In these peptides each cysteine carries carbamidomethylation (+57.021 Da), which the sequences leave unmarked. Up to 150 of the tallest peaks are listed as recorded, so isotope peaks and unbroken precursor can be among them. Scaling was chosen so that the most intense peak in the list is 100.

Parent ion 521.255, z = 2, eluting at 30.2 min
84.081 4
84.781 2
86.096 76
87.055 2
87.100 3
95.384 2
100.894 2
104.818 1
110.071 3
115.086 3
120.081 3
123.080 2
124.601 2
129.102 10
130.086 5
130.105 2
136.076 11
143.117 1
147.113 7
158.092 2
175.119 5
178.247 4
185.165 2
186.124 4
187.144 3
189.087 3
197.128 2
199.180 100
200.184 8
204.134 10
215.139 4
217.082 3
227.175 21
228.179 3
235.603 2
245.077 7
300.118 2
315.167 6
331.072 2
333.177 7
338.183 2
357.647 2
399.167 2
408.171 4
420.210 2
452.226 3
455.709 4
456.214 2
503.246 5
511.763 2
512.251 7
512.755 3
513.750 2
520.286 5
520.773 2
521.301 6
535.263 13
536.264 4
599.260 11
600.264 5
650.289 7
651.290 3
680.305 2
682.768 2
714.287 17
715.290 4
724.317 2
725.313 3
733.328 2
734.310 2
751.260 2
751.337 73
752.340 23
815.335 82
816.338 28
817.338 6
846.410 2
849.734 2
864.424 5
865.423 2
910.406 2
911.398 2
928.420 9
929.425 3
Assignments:
175.119 → y1+
338.183 → y2+
452.226 → y3+
599.260 → y4+
714.287 → y5+
357.647 → y5++
815.335 → y6+
408.171 → y6++
928.420 → y7+
227.175 → b2+
158.092 → y1-NH3+
535.263 → y4-CH4SO+
650.289 → y5-CH4SO+
751.337 → y6-CH4SO+
399.167 → y6-H2O++
864.424 → y7-CH4SO+
910.406 → y7-H2O+
911.398 → y7-NH3+
455.709 → y7-H2O++
199.180 → a2+
512.251 → prec-H2O++
187.144 → internal IT-CO
189.087 → internal TD-CO
197.128 → internal IT-H2O
215.139 → internal IT
217.082 → internal TD
86.096 → Imm-L/I
87.055 → Imm-N
136.076 → Imm-Y
87.100 → Imm-L/I iso1
200.184 → a2+ iso1
228.179 → b2+ iso1
456.214 → y7-H2O++ iso1
512.755 → prec-H2O++ iso1
536.264 → y4-CH4SO+ iso1
600.264 → y4+ iso1
651.290 → y5-CH4SO+ iso1
715.290 → y5+ iso1
752.340 → y6-CH4SO+ iso1
816.338 → y6+ iso1
817.338 → y6+ iso2
865.423 → y7-CH4SO+ iso1
929.425 → y7+ iso1
Putative IDs:
1. LITDM[Oxidation]NYR (99%)
Chemical formula: C44H72N12O15S; Explained intensity: 81%; Bonds covered: 7 of 7; Precursor neutral mass: 1040.495 Da

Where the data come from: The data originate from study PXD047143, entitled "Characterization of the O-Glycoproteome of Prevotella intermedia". This sample is of Prevotella intermedia ATCC 25611 = DSM 20706 origin. Conditions of this sample: strain: ATCC 25611. Digestion was done with trypsin. MS instrument: Orbitrap Fusion Lumos.